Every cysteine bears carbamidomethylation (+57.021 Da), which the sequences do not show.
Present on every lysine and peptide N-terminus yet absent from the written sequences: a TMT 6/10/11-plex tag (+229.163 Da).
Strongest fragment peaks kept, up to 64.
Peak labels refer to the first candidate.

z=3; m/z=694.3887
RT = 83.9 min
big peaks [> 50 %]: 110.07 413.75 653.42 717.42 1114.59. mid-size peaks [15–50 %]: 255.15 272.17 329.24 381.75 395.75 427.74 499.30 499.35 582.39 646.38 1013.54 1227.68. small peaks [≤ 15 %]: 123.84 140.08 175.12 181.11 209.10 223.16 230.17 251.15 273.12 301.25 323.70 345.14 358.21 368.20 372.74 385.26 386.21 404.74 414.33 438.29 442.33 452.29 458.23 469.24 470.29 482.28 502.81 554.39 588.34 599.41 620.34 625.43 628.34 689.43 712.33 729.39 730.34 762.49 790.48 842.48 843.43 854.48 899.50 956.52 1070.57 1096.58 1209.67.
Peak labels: 175.12 is y1 +R, 272.17 is y2 +P, 385.26 is y3 +I, 499.30 is y4 +N, 628.34 is y5 +E, 729.39 is y6 +T, 842.48 is y7 +L, 899.50 is y8 +G, 956.52 is y9 +G, 1013.54 is y10 +G, 1114.59 is y11 +T, 1227.68 is y12 +I, 329.24 is b1 +V, 442.33 is b2 +L, 499.35 is b3 +G, 646.38 is b4 +M(ox), 717.42 is b5 +A, 854.48 is b6 +H, 427.74 is b6++, 620.34 is b11++, 255.15 is y2-NH3, 482.28 is y4-NH3, 1096.58 is y11-H2O, 1209.67 is y12-H2O, 582.39 is b4-CH4SO, 653.42 is b5-CH4SO, 790.48 is b6-CH4SO, 301.25 is a1, 414.33 is a2, 689.43 is a5, 181.11 is AH-CO internal, 209.10 is AH internal, 223.16 is HI-CO internal, 251.15 is HI internal, 273.12 is TGGG internal, 345.14 is TEN internal, 458.23 is LTEN internal, 110.07 is immonium H, 230.17 is tag ion
Suggested sequence: VLGM(ox)AHITGGGLTENIPR (99%)
Elemental formula: C87[13C]4H154N25[15N]O27S | Calculated mass: 2080.1302 Da | Error: +6.8 ppm | Bonds covered: 17 of 17 | Measured neutral mass: 2080.144 Da | Stretches of unproven order: none

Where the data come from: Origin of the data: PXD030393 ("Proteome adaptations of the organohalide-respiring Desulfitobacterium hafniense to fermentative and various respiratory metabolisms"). The sample analysed here came from Desulfitobacterium hafniense DCB-2. Recorded for this sample: strain: DCB-2; material: cells; extract: OFF-Gel peptide fraction; fraction: 09. The proteins had been digested by trypsin. These are HCD spectra acquired on Orbitrap Fusion Lumos.